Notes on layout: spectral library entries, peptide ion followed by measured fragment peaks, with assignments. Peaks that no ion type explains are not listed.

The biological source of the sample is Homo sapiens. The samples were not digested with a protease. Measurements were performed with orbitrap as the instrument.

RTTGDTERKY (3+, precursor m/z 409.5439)
88.039	196	Imm-D
102.056	95	Imm-E
112.087	72	Imm-R-NH3
136.076	999	Imm-Y
173.056	34	int GD
182.082	244	y(1)
203.103	42	int TT
233.642	68	y(3)++
240.146	22	b(2)-H2O
258.155	70	b(2)
285.204	56	int RK
310.177	25	y(2)
331.210	23	a(3)
341.193	85	b(3)-H2O
359.206	109	b(3)
387.198	23	int TER
388.231	51	a(4)
398.214	25	b(4)-H2O
414.247	59	int ERK
416.227	335	b(4)
449.250	56	y(3)-NH3
466.281	165	y(3)
514.224	91	b(5)-NH3
515.297	100	int TERK
531.254	829	b(5)
577.309	46	y(4)-H2O
578.297	61	y(4)-NH3
595.321	274	y(4)
632.302	57	b(6)
678.349	42	y(5)-H2O
696.366	515	y(5)
761.342	44	b(7)
811.396	82	y(6)
868.426	26	y(7)
1045.544	340	b(9)
1226.614	884	precursor
Conf.: 0.99

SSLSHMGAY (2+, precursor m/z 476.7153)
86.097	432	Imm-L/I
104.053	41	Imm-M
110.072	999	Imm-H
136.076	767	Imm-Y
147.077	413	a(2)
175.072	236	b(2)
182.082	692	y(1)
253.119	60	y(2)
260.107	47	int MGA
270.146	36	b(3)-H2O
320.172	40	int LSH-H2O
338.182	132	int LSH
356.141	105	int SHM
397.165	27	int HMGA
578.238	90	y(5)
643.288	28	b(6)
665.271	170	y(6)
700.306	101	b(7)
771.343	70	b(8)
778.364	124	y(7)
Conf.: 0.99

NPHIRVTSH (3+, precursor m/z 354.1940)
74.059	77	Imm-T
86.097	301	Imm-L/I
87.056	286	a(1)
110.072	999	Imm-H
138.067	20	y(1)-H2O
156.077	588	y(1)
195.077	176	b(2)-NH3
207.124	28	int PH-CO
223.155	45	int HI-CO
225.098	53	y(2)-H2O
235.120	83	int PH
243.108	41	y(2)
251.151	29	int HI
316.179	47	y(8)+++
332.134	20	b(3)-NH3
344.156	48	y(3)
443.226	34	y(4)
473.767	47	y(8)++
599.327	73	y(5)
694.404	89	y(6)-H2O
712.412	523	y(6)
849.469	326	y(7)
1060.572	331	precursor
Conf.: 0.99

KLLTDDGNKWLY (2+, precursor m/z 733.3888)
101.108	103	a(1)
136.076	481	Imm-Y
159.092	999	Imm-W
182.082	254	y(1)
214.192	70	a(2)
224.176	181	b(2)-H2O
225.160	87	b(2)-NH3
242.188	224	b(2)
295.166	342	y(2)
327.276	104	a(3)
337.262	219	b(3)-H2O
355.271	317	b(3)
456.318	76	b(4)
571.342	183	b(5)
577.308	116	b(10)-H2O++
577.798	120	b(10)-NH3++
686.370	352	b(6)
780.415	64	y(6)
857.438	338	b(8)
967.528	79	b(9)-H2O
985.533	964	b(9)
1111.521	98	y(9)
1153.602	70	b(10)-H2O
1154.576	69	b(10)-NH3
1171.605	374	b(10)
1224.578	317	y(10)
1256.695	414	a(11)
1284.688	461	b(11)
Conf.: 0.99